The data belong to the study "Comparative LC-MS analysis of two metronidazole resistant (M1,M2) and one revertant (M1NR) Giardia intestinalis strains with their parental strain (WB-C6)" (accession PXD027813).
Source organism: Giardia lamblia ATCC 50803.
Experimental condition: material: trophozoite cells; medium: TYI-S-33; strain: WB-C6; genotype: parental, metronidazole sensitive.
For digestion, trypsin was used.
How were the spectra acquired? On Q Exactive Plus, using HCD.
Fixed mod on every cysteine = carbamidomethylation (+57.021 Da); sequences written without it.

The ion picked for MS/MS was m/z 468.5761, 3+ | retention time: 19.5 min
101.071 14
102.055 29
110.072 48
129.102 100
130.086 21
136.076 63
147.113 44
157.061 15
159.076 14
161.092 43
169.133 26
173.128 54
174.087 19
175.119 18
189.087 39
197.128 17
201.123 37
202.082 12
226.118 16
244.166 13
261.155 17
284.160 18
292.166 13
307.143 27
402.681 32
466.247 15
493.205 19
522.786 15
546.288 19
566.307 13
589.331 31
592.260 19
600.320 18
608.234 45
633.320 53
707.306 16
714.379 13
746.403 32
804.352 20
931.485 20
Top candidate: NSASINEVEANKK (confidence 0.99)
Theoretical neutral mass: 1402.7052 Da
Precursor error: +0.9 ppm
Intensity explained: 29%
Source protein: Uncharacterized protein (GL50803_0015995, A8BI37)
Location: 721-733
Peaks accounted for:
| m/z | ion |
|---|---|
| 102.06 | E immonium |
| 129.10 | y1-H2O |
| 130.09 | y1-NH3 |
| 147.11 | y1 |
| 174.09 | a2 |
| 202.08 | b2 |
| 466.25 | y8²⁺ |
| 522.79 | y9²⁺ |
| 566.31 | y10²⁺ |
| 589.33 | y5 |
| 931.49 | y8 |
Likely interfering peptide: QKDEVPVDGECK [z=3] - y2 307.14, y4 493.21, y5 608.23, y6 707.31, y7 804.35